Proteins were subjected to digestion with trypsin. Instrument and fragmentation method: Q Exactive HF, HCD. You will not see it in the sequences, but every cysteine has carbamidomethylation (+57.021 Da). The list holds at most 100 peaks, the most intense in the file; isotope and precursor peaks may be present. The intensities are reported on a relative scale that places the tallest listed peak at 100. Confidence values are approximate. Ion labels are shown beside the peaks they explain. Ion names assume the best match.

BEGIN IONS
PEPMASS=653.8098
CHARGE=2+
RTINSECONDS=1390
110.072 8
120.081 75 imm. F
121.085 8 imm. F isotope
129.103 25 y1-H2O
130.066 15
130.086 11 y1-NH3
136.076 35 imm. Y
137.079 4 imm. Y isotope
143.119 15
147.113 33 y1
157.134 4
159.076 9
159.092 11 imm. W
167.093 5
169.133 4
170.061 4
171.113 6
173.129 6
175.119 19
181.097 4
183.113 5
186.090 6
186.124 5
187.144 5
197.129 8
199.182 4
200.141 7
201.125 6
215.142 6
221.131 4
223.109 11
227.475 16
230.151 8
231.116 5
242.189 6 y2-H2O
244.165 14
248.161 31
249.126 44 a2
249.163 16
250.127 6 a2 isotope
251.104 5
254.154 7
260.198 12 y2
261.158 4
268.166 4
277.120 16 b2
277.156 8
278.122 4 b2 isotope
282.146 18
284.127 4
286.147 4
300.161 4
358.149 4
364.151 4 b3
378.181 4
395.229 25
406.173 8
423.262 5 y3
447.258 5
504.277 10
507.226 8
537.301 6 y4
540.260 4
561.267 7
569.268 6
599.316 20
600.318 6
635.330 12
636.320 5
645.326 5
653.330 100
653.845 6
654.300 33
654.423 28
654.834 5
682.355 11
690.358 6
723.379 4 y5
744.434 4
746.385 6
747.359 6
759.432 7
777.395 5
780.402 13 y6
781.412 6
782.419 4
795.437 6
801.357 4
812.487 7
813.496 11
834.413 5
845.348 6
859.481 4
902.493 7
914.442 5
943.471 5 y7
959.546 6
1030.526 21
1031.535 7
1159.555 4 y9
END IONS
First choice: FESYGWNYLK
Estimated probability: 0.99
Precursor mass error: +1.6 ppm; Intensity explained: 31%; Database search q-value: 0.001; Observed mass: 1305.605 Da